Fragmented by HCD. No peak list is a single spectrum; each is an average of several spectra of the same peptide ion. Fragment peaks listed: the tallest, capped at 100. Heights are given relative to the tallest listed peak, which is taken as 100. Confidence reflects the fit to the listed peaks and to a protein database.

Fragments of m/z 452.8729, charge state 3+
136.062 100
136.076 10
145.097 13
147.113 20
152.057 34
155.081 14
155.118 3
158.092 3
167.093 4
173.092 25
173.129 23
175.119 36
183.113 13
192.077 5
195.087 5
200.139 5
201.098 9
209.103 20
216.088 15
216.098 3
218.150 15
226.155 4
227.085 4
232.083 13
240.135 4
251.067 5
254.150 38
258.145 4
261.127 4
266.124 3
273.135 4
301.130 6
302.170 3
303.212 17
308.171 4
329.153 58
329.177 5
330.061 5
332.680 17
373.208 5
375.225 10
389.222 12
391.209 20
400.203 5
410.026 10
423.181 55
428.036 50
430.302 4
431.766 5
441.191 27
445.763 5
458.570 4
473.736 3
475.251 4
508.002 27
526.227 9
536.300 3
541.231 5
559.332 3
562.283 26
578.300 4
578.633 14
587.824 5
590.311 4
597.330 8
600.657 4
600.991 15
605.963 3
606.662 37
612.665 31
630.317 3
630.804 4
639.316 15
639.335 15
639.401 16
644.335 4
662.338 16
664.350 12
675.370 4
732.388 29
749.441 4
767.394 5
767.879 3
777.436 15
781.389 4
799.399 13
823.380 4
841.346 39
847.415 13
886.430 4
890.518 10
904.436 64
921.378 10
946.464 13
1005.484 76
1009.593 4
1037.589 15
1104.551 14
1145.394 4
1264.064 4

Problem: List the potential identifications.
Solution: AT[+79.9663]VTGDGLSQEAK, probability 0.85; or ATVT[+79.9663]GDGLSQEAK, probability 0.15
These differ only in where the modification sits.

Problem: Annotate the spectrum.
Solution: y1 = 147.11, y2 = 218.15, y4 = 475.25, y5 = 562.28, y6 = 675.37, y7 = 732.39, y8 = 847.42, y9 = 904.44, y10 = 1005.48, y11 = 1104.55, y2-H2O = 200.14, y3-H2O = 329.18, y5-NH3^2 = 273.14, y9-H2O = 886.43, b2-H3PO4 = 155.08, b3-H3PO4 = 254.15, int. VTG-H2O = 240.14, int. VTG = 258.15

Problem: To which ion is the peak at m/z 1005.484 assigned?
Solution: You are looking at y10 at m/z 1005.484, which corresponds to the last 10 residues (TGDGLSQEAK), charge 1+.

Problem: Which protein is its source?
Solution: Potassium binding protein Kbp (kbp, P0ADE6), residues 55 to 67.